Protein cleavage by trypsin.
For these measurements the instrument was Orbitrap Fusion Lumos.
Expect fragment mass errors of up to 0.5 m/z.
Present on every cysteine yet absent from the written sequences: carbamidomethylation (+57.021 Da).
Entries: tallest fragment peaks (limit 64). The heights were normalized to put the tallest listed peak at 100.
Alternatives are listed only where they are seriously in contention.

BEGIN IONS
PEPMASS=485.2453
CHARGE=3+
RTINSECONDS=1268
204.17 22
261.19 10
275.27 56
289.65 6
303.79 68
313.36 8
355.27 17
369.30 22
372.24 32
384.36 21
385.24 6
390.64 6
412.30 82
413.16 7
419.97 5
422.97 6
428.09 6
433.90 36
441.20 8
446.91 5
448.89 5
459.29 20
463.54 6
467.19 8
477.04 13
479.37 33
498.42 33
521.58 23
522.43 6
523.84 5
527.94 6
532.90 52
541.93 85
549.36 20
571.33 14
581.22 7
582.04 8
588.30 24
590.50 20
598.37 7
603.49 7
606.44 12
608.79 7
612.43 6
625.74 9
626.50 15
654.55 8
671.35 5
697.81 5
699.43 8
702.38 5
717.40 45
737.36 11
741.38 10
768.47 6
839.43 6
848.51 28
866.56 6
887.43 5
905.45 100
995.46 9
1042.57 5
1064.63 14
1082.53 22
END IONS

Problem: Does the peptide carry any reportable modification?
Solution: None.

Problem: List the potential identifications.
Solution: RGVVHGMEESPAGK [very high]

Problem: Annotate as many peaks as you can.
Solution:
ion	m/z
y9	905.45
b10²⁺	541.93
b4	412.30
b6²⁺	303.79
y3	275.27
b10-H2O²⁺	532.90
y7	717.40
b8²⁺	433.90
b9²⁺	498.42
p-H2O³⁺	479.37
y4	372.24
y8	848.51
y6	588.30
y10²⁺	521.58
y2	204.17
b7²⁺	369.30
b10	1082.53
b11²⁺	590.50
b5	549.36
y5	459.29
y4-NH3	355.27
y11²⁺ or y6-NH3	571.33
b6	606.44
b7	737.36
b9	995.46
b12²⁺	625.74
y5-H2O	441.20
b13²⁺	654.55
b3	313.36
b4 iso1	413.16
b8	866.56
y10	1042.57
y9-H2O	887.43